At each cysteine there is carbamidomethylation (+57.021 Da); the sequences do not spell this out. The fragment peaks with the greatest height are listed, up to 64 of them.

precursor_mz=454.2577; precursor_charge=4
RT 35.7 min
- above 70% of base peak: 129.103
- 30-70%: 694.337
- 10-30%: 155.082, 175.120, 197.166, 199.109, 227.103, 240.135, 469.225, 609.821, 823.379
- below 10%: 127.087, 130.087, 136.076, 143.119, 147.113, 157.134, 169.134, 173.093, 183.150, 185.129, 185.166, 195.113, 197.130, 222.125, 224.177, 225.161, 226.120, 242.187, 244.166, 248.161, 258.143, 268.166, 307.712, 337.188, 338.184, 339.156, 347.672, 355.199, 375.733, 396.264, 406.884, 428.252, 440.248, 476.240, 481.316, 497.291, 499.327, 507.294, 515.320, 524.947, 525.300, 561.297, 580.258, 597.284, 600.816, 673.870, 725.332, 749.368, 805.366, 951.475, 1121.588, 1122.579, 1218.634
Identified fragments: 136.076 = Y immonium | 175.120 = y1 | 224.177 = b2-H2O | 225.161 = b2-NH3 | 242.187 = b2 | 268.166 = int. PGL | 337.188 = int. PEK-H2O | 338.184 = y2 | 339.156 = y5-NH3²⁺ | 347.672 = y5²⁺ | 355.199 = int. PEK | 375.733 = b7²⁺ | 396.264 = int. KPGL | 406.884 = y10³⁺ | 428.252 = int. GLKE | 469.225 = y3 | 476.240 = y7²⁺ | 524.947 = y13³⁺ | 561.297 = y9²⁺ | 580.258 = y4-NH3 | 597.284 = y4 | 600.816 = y10-H2O²⁺ | 609.821 = y10²⁺ | 673.870 = y11²⁺ | 694.337 = y5 | 805.366 = y6-H2O | 823.379 = y6 | 951.475 = y7 | 1121.588 = y9 | 1218.634 = y10
Peptide call: KLPEKPGLKEPQMYR
Probability: 99%
Modified residues: none | Theoretical neutral mass: 1812.9920 Da | Explained intensity: 45%

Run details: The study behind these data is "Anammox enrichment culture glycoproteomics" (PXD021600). Species in the dataset: Candidatus Kuenenia stuttgartensis and Candidatus Brocadia sapporoensis. Sample conditions: material: enrichment culture biomass. Protease: trypsin. For these measurements the instrument was Q Exactive and fragmentation was done by HCD.